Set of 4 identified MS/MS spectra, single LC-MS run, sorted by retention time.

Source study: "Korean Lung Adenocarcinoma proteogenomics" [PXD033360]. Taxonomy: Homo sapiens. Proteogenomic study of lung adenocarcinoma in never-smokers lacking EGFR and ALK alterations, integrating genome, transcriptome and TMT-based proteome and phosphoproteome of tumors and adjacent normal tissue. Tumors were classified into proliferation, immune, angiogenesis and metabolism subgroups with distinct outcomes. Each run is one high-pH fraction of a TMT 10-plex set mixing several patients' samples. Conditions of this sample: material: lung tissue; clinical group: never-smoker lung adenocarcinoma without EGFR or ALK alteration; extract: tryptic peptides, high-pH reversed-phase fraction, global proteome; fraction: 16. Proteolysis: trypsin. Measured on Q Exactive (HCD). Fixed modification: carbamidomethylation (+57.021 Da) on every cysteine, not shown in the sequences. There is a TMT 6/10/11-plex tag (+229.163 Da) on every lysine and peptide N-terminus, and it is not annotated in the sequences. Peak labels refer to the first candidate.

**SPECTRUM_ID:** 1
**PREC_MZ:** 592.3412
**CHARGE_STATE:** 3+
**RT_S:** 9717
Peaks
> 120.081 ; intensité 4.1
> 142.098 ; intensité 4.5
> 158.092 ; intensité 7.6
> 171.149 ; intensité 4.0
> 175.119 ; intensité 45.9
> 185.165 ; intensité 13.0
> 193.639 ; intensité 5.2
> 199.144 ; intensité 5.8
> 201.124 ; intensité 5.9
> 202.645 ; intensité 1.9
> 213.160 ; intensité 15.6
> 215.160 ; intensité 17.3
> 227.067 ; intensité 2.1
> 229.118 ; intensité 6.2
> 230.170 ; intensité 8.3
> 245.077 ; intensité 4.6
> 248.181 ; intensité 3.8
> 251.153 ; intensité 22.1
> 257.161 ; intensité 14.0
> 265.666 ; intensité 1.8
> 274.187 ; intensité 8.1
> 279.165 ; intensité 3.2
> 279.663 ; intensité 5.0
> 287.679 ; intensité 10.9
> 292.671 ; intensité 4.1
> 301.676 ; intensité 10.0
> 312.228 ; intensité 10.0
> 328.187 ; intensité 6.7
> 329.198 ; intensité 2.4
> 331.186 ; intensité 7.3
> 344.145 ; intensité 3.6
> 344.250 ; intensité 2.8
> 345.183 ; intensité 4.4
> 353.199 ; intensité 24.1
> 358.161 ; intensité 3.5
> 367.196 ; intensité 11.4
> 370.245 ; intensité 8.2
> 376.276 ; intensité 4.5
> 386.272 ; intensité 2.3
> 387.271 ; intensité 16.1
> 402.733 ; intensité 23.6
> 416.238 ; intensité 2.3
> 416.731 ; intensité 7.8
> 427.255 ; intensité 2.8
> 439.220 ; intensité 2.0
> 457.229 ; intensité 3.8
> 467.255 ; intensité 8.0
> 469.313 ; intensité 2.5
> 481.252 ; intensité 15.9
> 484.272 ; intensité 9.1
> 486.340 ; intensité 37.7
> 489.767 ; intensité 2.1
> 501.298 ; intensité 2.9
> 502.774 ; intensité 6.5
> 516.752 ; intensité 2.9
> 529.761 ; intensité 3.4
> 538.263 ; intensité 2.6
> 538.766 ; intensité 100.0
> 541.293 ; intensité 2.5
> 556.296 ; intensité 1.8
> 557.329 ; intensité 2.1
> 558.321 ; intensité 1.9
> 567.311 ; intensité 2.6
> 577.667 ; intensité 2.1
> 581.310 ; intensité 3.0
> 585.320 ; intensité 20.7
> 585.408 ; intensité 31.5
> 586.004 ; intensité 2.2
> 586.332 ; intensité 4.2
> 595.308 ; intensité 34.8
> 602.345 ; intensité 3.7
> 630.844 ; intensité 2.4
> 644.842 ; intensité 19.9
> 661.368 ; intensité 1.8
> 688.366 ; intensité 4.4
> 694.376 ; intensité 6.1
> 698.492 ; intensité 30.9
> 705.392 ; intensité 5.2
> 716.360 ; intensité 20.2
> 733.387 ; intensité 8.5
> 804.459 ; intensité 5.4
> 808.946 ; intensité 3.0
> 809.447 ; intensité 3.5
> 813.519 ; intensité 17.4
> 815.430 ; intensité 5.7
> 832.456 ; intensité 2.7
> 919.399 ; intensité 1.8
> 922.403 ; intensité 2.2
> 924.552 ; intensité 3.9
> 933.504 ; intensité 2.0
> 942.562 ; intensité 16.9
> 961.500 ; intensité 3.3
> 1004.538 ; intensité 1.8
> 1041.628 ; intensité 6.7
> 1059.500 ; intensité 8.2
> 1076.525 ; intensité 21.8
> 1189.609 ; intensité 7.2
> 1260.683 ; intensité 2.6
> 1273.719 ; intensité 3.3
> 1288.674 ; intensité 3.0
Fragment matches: 538.766 b7²⁺, 175.119 y1, 486.340 y4, 595.308 b8²⁺, 585.408 y5, 698.492 y6, 251.153 b2²⁺, 1076.525 b7, 585.320 b3-NH3, 716.360 b4-NH3, 644.842 b9²⁺, 813.519 y7, 942.562 y8, 387.271 y3, 481.252 b6²⁺, 213.160 int LV, 257.161 y2-NH3, 185.165 int LV-CO, 367.196 b4²⁺, 312.228 int LVV, 301.676 b3²⁺, 484.272 b2-NH3, 733.387 b4, 230.170 tag ion, 1059.500 b7-NH3, 370.245 y3-NH3, 274.187 y2, 416.731 b5²⁺, 158.092 y1-NH3, 1189.609 b8, 328.187 int DLV, 1041.628 y9, 229.118 int VE, 694.376 b10²⁺, 201.124 int VE-CO, 199.144 int VV, 815.430 b5-NH3, 804.459 a5, 193.639 b1²⁺, 705.392 a4, 245.077 int ED, 586.332 parent-NH3³⁺, 292.671 b3-H2O²⁺, 171.149 int VV-CO, 924.552 y8-H2O, 457.229 int VEDL, 602.345 b3, 344.145 int VED, 358.161 int EDL, 529.761 b7-H2O²⁺, 961.500 b6, 1273.719 y11, 1288.674 b9, 501.298 b2, 427.255 int DLVV, 832.456 b5, 1260.683 a9, 469.313 y4-NH3, 386.272 b1, 586.004 parent-H2O³⁺, 227.067 int ED-H2O, 933.504 a6
Sequence: RDTMVEDLVVLVR at M+1 - confident
Theoretical neutral mass: 1773.0021 Da

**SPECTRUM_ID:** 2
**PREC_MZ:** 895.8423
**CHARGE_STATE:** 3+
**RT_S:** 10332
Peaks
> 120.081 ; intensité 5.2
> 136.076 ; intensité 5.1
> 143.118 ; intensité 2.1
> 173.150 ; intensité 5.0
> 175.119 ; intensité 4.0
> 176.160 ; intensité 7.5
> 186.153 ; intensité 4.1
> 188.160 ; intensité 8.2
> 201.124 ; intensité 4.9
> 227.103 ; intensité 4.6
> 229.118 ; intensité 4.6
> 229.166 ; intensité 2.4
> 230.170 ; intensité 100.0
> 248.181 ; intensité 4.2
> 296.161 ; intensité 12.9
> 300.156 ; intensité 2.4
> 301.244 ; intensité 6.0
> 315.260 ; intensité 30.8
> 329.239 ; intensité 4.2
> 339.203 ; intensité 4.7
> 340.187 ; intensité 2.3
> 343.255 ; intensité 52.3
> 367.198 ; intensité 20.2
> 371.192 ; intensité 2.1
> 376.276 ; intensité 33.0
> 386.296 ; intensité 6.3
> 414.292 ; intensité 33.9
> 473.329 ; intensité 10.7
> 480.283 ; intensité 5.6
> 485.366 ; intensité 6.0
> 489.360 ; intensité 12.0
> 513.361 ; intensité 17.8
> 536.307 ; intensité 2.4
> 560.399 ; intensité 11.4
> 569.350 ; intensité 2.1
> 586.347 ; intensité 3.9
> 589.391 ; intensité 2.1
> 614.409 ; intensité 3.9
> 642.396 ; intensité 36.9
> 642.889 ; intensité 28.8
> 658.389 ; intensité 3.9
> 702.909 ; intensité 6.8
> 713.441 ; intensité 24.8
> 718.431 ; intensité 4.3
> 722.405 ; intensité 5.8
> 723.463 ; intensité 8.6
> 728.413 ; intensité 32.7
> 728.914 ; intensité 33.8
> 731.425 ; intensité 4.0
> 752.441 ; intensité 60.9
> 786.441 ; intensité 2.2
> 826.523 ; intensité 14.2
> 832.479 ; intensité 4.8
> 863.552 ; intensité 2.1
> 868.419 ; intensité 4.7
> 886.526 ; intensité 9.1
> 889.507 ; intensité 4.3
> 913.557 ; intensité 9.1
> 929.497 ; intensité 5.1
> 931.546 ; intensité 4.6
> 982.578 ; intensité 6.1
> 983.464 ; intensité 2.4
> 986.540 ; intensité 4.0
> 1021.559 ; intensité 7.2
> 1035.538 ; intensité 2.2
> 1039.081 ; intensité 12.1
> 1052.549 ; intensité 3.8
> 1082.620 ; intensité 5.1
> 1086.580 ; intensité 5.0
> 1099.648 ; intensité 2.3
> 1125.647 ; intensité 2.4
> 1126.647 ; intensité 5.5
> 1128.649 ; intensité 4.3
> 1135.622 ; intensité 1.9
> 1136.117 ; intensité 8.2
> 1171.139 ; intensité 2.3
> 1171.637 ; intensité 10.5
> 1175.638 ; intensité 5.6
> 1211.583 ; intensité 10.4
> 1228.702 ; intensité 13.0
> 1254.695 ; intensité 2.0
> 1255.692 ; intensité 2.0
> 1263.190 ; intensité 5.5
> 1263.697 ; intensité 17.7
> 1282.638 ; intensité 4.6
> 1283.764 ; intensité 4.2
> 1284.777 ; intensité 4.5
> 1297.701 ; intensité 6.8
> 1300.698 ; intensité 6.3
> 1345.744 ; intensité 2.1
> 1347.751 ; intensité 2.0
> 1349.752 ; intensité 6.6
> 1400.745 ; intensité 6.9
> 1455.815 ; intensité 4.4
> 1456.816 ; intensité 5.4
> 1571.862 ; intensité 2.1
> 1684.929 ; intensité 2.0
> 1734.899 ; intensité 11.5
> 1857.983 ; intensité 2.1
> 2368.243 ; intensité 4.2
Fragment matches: 230.170 tag ion, 343.255 b1, 642.396 b4, 414.292 b2, 728.914 y11²⁺ iso1, 376.276 y1, 728.413 y11²⁺, 315.260 a1, 713.441 b5, 513.361 b3, 826.523 b6, 1228.702 b10, 489.360 y2, 560.399 y3, 1171.637 y20²⁺ iso1, 913.557 b7, 886.526 y5, 723.463 y4, 1136.117 y19²⁺ iso1, 1021.559 y17²⁺, 1400.745 b12, 386.296 a2, 982.578 b8-H2O, 485.366 a3, 1456.816 y11 iso1, 136.076 imm. Y, 1082.620 y7-NH3, 929.497 y15²⁺, 201.124 int LS, 229.118 int VE, 1284.777 y9 iso1, 1455.815 y11, 889.507 parent-NH3³⁺, 1283.764 y9, 614.409 a4, 300.156 int AVE, 1171.139 y20²⁺, 1099.648 y7, 371.192 int AVEA, 1857.983 y15, 1135.622 y19²⁺
Sequence: LAVEALSSLDGDLAGRYYALK at M+2 - confident
Theoretical neutral mass: 2682.4998 Da

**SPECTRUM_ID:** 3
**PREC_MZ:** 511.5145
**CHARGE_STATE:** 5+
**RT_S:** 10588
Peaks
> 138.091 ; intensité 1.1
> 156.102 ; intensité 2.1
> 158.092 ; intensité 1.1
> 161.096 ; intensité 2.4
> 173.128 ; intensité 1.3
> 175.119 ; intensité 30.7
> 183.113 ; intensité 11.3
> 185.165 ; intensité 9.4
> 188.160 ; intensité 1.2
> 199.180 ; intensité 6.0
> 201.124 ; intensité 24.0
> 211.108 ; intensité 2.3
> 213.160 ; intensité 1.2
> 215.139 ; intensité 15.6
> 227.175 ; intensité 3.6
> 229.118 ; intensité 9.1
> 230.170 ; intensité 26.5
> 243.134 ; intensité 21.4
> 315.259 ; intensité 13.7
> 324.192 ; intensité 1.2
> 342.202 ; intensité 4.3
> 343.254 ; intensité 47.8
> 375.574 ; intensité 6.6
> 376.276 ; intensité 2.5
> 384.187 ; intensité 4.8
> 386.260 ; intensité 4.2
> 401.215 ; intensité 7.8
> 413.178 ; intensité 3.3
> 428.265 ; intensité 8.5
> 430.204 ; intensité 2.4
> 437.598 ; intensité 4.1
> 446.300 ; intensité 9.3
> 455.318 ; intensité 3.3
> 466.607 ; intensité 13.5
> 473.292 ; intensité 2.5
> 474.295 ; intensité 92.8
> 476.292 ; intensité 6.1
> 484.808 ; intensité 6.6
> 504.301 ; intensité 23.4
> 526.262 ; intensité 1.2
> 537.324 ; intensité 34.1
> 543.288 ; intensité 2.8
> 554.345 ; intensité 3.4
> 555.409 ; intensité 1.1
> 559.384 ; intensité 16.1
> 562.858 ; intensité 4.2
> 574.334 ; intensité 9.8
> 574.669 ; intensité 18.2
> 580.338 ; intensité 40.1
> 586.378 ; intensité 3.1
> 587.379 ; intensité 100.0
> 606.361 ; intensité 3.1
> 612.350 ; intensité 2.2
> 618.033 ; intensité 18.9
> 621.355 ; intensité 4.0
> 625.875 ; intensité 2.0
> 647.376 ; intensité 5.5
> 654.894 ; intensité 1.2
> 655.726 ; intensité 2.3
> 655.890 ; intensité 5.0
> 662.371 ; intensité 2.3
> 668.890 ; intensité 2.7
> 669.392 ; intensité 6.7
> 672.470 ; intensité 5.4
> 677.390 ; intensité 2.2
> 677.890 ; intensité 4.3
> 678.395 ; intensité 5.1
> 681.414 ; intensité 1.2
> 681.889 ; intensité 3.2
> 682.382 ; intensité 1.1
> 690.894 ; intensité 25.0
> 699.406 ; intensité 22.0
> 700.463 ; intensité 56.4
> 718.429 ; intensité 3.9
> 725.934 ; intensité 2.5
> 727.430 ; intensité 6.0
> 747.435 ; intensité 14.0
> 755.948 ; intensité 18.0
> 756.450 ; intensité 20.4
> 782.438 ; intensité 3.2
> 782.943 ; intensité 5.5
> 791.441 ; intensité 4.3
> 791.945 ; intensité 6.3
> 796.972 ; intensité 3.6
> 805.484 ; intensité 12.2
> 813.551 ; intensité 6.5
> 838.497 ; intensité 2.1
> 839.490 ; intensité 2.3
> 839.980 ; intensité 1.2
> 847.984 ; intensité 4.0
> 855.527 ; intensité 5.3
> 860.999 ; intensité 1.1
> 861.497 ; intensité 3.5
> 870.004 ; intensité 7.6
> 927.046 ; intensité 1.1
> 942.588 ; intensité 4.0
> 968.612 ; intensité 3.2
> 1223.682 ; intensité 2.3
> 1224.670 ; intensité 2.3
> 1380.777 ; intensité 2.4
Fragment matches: 587.379 b3, 474.295 b2, 700.463 b4, 343.254 b1, 580.338 y13³⁺, 537.324 y12³⁺, 175.119 y1, 230.170 tag ion, 690.894 y10-NH3²⁺, 201.124 int IS, 504.301 y11³⁺, 699.406 y10²⁺, 243.134 int LE, 756.450 y11²⁺ iso1, 618.033 y14³⁺, 755.948 y11²⁺, 559.384 a3, 215.139 int LE-CO, 747.435 y11-NH3²⁺, 315.259 a1, 466.607 y10³⁺, 805.484 y12²⁺, 183.113 int IS-H2O, 185.165 int VI-CO, 446.300 a2, 229.118 int EV, 428.265 y5²⁺, 401.215 y3, 870.004 y13²⁺, 375.574 y7³⁺, 484.808 y6²⁺, 813.551 b5, 476.292 y6-NH3²⁺, 199.180 int LL-CO, 647.376 y9-NH3²⁺, 672.470 a4, 855.527 y5, 655.890 y9²⁺, 384.187 y3-NH3, 342.202 int LEV, 562.858 y7²⁺, 437.598 y9³⁺, 942.588 b6, 227.175 int LL, 796.972 y12-NH3²⁺, 861.497 y13-NH3²⁺, 554.345 y7-NH3²⁺, 455.318 int PK, 968.612 y6, 430.204 int SGER, 1380.777 y10-NH3, 655.726 y15³⁺, 211.108 int EV-H2O, 838.497 y5-NH3, 173.128 int IS-CO, 681.414 int PKPE, 213.160 int VI, 324.192 int LEV-H2O, 158.092 y1-NH3, 860.999 y13-H2O²⁺
Sequence: LMLLLEVISGERLPKPER at M+2 - confident
Theoretical neutral mass: 2550.5337 Da

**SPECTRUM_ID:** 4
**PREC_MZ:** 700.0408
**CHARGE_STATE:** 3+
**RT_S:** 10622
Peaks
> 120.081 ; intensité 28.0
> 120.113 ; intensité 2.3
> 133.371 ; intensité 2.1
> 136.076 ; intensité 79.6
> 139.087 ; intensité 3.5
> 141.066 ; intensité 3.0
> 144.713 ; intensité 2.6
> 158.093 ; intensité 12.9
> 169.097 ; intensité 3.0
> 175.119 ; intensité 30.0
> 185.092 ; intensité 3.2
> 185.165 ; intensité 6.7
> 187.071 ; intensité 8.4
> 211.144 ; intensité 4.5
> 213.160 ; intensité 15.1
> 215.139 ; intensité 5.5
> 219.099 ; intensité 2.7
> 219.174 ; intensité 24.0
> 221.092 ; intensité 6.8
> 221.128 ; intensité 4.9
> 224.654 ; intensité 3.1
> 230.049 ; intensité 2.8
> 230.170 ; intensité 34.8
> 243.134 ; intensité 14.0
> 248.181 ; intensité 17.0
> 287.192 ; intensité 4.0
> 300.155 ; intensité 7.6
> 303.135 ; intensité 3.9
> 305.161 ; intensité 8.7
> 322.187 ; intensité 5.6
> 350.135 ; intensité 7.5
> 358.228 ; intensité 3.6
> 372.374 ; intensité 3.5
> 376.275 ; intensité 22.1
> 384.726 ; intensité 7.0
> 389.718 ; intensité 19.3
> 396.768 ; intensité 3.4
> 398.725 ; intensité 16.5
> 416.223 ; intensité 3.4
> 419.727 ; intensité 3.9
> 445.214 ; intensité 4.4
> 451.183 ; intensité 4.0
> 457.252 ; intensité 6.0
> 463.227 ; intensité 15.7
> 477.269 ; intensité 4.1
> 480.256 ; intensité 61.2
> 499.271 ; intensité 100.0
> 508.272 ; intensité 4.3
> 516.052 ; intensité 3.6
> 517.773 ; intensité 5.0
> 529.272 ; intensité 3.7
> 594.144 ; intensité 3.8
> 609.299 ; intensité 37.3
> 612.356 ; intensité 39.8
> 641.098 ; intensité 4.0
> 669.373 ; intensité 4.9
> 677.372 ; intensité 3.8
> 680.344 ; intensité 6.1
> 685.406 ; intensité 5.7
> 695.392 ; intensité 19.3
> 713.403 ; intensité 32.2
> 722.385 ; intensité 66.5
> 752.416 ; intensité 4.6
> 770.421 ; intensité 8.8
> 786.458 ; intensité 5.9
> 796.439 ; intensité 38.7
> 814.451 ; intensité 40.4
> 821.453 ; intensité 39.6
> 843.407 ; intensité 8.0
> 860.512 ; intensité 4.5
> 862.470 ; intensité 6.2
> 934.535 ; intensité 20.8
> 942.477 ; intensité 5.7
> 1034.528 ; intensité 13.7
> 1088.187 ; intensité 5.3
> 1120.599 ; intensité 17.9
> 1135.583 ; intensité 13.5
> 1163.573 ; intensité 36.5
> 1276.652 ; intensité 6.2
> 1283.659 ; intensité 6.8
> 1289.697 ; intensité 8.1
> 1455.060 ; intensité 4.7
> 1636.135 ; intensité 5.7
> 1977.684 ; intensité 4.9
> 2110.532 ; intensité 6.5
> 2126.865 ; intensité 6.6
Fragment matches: 499.271 b3, 136.076 imm. Y, 722.385 y6, 480.256 y4, 814.451 b6, 612.356 b4, 821.453 y7, 796.439 b6-H2O, 609.299 y5, 1163.573 b9, 230.170 tag ion, 713.403 b5, 175.119 y1, 120.081 imm. F, 934.535 y8, 695.392 b5-H2O, 1120.599 y10, 463.227 y4-NH3, 213.160 int LV, 243.134 int EL, 1034.528 b8, 1135.583 a9, 158.093 y1-NH3, 305.161 y2-NH3, 187.071 int GE, 300.155 int GEL, 350.135 int YGE, 1283.659 y11, 221.092 int YG, 185.165 int LV-CO, 1276.652 b10, 786.458 a6, 685.406 a5, 322.187 y2, 215.139 int LT, 287.192 b1, 451.183 int TYGE
Sequence: GPDLTTYGELVLEGTFR at M+1 - confident
Theoretical neutral mass: 2096.0993 Da